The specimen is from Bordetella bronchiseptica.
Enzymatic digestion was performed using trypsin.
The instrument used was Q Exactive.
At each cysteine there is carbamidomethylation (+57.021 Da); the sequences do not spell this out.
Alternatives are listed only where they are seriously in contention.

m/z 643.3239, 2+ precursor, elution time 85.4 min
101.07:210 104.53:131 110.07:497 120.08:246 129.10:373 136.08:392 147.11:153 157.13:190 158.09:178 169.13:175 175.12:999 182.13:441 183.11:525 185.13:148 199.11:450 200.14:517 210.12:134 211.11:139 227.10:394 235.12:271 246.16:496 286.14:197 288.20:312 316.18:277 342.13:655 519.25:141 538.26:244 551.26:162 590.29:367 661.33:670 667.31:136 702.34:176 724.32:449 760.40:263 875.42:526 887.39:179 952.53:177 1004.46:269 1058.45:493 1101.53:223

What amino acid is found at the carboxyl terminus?
That is arginine (R).

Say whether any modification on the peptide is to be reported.
No reportable modification.

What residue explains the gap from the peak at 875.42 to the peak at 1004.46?
gap=129.04; residue=glutamate (E); residue mass=129.04

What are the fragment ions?
175.12: y1
661.33: y6
342.13: internal PED
875.42: y8
590.29: y5
1004.46: y9
760.40: y7
1101.53: y10
101.07: imm(Q)
286.14: internal DVA
157.13: a2
158.09: y1-NH3
551.26: y10++
185.13: b2
519.25: y4

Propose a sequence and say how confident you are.
IAPEDVAAESQR, 99%
Probably co-isolated: QVGNYGESFER (2+), giving y4 538.26, y5 667.31, y6 724.32, y7 887.39, y9 1058.45